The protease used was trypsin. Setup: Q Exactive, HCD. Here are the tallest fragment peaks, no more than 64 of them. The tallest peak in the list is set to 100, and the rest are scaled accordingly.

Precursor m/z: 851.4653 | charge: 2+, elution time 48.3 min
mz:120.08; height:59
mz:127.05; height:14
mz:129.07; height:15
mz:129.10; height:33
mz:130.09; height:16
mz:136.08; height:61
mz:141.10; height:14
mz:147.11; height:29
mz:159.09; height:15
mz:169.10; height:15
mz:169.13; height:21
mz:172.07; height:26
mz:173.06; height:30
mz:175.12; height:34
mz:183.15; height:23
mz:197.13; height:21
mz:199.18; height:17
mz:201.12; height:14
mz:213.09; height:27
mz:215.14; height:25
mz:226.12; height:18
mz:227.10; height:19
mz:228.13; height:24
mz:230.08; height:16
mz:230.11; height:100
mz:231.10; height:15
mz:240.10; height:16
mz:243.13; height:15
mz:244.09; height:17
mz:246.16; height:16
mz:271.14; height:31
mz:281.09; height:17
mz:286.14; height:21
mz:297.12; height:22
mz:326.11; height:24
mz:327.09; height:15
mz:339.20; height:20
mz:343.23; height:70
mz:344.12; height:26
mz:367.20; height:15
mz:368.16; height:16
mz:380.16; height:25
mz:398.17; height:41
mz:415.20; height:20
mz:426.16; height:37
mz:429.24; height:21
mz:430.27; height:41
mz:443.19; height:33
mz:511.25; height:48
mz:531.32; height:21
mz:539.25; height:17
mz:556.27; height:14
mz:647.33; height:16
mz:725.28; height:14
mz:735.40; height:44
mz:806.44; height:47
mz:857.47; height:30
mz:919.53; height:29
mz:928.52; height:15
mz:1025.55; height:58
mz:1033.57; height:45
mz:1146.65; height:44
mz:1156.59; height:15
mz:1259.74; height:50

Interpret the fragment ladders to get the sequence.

For precursor m/z 851.4653 and charge 2+: neutral mass 1700.916 Da.

y series (read from the C-terminus; start 19.018, water plus a proton):
y1 147.11: +128.09 = K
y3 343.23: +196.12 = a gap consistent with P + V
y4 430.27: +87.04 = S
y5 531.32: +101.05 = T
y7 735.40: +204.08 = a gap consistent with F + G
y8 806.44: +71.04 = A
y9 919.53: +113.09 = L/I
y10 1033.57: +114.04 = N
y11 1146.65: +113.08 = L/I
y12 1259.74: +113.09 = L/I
MH+ exceeds the last y ion by 442.18, corresponding to a gap, not read here

b ions in order from the N-terminus, measured from a proton (1.007):
b2 173.06: +172.05 = a gap consistent with D + G
b3 230.08: +57.02 = G
b4 344.12: +114.04 = N
b5 443.19: +99.07 = V
b6 556.27: +113.08 = L/I

Combined: <172.05>GNVLLNLA<204.08>TS<196.12>K. These steps give only the mass of each gap. Mass does not tell L from I, so L stands for either.

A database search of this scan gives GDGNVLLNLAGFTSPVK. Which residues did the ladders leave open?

172.05 Da is GD, whose residues add up to 172.048.
204.08 Da is GF, whose residues add up to 204.090.
196.12 Da is PV, whose residues add up to 196.121.
The peptide's calculated mass is 1700.910 Da.

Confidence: 99%
Explained peaks: 147.11 -> y1, 343.23 -> y3, 430.27 -> y4, 531.32 -> y5, 735.40 -> y7, 806.44 -> y8, 919.53 -> y9, 1033.57 -> y10, 1146.65 -> y11, 1259.74 -> y12, 173.06 -> b2, 230.08 -> b3, 344.12 -> b4, 443.19 -> b5, 556.27 -> b6, 129.10 -> y1-H2O, 130.09 -> y1-NH3, 326.11 -> b4-H2O, 327.09 -> b4-NH3, 426.16 -> b5-NH3, 539.25 -> b6-NH3, 415.20 -> a5, 129.07 -> int AG, 169.13 -> int PV-CO, 172.07 -> int GN, 197.13 -> int PV, 228.13 -> int LN, 271.14 -> int GNV, 286.14 -> int TSP, 120.08 -> immonium F